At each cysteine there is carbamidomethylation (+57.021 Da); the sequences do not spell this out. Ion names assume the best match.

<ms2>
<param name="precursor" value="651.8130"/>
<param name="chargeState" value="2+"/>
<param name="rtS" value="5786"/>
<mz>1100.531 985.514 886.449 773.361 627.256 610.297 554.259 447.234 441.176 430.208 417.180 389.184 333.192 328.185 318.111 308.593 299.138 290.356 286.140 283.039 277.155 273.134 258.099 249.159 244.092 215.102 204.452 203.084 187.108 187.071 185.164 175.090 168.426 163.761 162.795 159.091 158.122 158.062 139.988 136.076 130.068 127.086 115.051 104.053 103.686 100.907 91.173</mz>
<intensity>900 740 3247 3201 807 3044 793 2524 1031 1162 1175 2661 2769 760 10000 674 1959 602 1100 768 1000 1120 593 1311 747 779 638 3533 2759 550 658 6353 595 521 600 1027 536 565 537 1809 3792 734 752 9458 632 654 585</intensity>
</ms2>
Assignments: y2 +WK 333.192, y3 +N 447.234, y4 +Y 610.297, y5 +Y 773.361, y6 +I 886.449, y7 +V 985.514, y8 +D 1100.531, b2 +MA 203.084, b3 +D 318.111, b4 +V 417.180, y3-NH3 430.208, a2 175.090, a4 389.184, AD internal 187.071, DV-CO internal 187.108, DV internal 215.102, IY-CO internal 249.159, IY internal 277.155, ADV internal 286.140, DVI internal 328.185, YYN internal 441.176, IYYN internal 554.259, YYNW internal 627.256, immonium M 104.053, immonium Y 136.076, immonium W 159.091
Leading candidate: MADVIYYNWK
Match confidence: 99%
Modifications: none; Molecular formula: C62H87N13O16S; Theoretical neutral mass: 1301.6114 Da; Precursor mass error: +0.0 ppm; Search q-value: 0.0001; Protein match: Glutathione S-transferase (Q6USB8); Protein's organism: Sparus aurata; Observed mass: 1301.611 Da; Order not shown by the fragments: M1-A2, W9-K10

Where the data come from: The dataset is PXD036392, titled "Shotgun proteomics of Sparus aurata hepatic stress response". Sample source (organism): Sparus aurata. Digestion was done with trypsin. For these measurements the instrument was Q Exactive.